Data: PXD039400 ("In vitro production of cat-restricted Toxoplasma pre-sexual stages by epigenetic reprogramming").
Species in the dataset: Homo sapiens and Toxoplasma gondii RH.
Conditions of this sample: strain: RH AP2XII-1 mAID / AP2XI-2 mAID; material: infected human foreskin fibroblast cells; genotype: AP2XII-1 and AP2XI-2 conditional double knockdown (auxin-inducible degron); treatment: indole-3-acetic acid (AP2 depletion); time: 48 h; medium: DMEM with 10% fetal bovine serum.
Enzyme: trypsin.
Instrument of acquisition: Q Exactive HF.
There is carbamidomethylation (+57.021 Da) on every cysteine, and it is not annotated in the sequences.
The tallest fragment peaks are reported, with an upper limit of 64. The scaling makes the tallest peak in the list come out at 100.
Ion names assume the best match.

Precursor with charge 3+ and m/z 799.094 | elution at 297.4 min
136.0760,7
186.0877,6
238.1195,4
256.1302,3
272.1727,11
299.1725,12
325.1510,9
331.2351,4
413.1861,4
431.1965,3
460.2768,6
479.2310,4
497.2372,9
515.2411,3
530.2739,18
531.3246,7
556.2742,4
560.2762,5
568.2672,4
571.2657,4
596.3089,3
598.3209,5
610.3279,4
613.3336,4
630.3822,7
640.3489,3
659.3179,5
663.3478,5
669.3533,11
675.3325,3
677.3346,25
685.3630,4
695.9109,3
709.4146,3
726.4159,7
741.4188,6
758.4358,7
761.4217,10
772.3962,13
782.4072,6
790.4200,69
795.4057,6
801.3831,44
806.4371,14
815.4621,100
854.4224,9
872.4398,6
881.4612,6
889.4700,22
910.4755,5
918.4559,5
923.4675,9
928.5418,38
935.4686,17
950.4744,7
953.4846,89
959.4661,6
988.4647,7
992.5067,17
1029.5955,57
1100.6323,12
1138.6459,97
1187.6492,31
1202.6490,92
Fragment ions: 331.2351 (y3 +AIK) | 460.2768 (y4 +E) | 630.3822 (y6 +VA) | 758.4358 (y7 +Q) | 815.4621 (y8 +G) | 928.5418 (y9 +L) | 1029.5955 (y10 +T) | 1100.6323 (y11 +A) | 431.1965 (b4) | 677.3346 (b6 +VF) | 790.4200 (b7 +L) | 953.4846 (b8 +Y) | 741.4188 (y7-NH3) | 413.1861 (b4-H2O) | 613.3336 (b6-CH4SO) | 659.3179 (b6-H2O) | 726.4159 (b7-CH4SO) | 935.4686 (b8-H2O) | 186.0877 (internal-GQ) | 238.1195 (internal-PSA-H2O) | 256.1302 (internal-PSA) | 299.1725 (internal-LGQ) | 136.0760 (Y immonium)
Best hit: M(ox)PSVVFLYPSASATLGQVAEAIK, 99%
PTMs: oxidation on M1
Formula: C109H175N25O33S
Theoretical neutral mass: 2394.2505 Da
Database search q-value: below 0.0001
Precursor neutral mass: 2394.260 Da
Order not fixed by the main ion series: M1-V4, V5-F6, P9-S12, V18-A19, A21-K23